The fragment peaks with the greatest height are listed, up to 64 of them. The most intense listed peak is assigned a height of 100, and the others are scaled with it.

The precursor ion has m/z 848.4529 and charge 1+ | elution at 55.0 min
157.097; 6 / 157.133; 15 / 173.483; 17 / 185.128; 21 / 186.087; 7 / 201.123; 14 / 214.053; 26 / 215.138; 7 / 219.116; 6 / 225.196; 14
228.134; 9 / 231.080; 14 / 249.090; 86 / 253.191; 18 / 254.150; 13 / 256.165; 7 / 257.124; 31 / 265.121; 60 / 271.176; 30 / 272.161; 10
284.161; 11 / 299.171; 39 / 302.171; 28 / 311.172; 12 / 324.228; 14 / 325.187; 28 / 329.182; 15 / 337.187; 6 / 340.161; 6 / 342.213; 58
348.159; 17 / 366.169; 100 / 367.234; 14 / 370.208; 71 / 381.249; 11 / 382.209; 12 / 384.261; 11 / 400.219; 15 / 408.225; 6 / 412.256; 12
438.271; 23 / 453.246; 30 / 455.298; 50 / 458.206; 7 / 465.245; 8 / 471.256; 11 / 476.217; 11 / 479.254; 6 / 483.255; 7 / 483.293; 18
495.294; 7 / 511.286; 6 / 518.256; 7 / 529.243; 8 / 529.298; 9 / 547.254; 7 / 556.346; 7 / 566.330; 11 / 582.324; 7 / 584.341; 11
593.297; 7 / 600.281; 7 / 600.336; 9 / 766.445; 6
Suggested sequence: ALAGGITM(ox)V
Match confidence: 98%
Mods: oxidation on M8
Theoretical neutral mass: 847.4473 Da
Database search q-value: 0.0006
Species: Homo sapiens
Neutral mass: 847.446 Da
Order not shown by the fragments: A1-L2, M8-V9
Peak labels: a2 = 157.133, b2 = 185.128, AGG internal = 186.087, y2-CH4SO = 201.123, GGI internal = 228.134, GIT-H2O internal = 254.150, b3 = 256.165, y2 = 265.121, GIT internal = 272.161, LAGG internal = 299.171, y3-CH4SO = 302.171, GGIT internal = 329.182, a5 = 342.213, y3-H2O = 348.159, y3 = 366.169, b5 = 370.208, a6 = 455.298, y4 = 479.254, b6 = 483.293, y6-CH4SO = 529.298, a7 = 556.346, b7-H2O = 566.330, b7 = 584.341, y6 = 593.297, y7-CH4SO = 600.336

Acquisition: Biological source: Homo sapiens. Recorded for this sample: run type: fraction series; strain: SK-N-MC expressing HLA-A*02:01; material: cells; health: Ewing sarcoma; treatment: untreated; extract: HLA class I peptides (bb7.2 immunoprecipitation); fraction: 10. Digestion protocol: none (no protease). Data were collected on Orbitrap Fusion.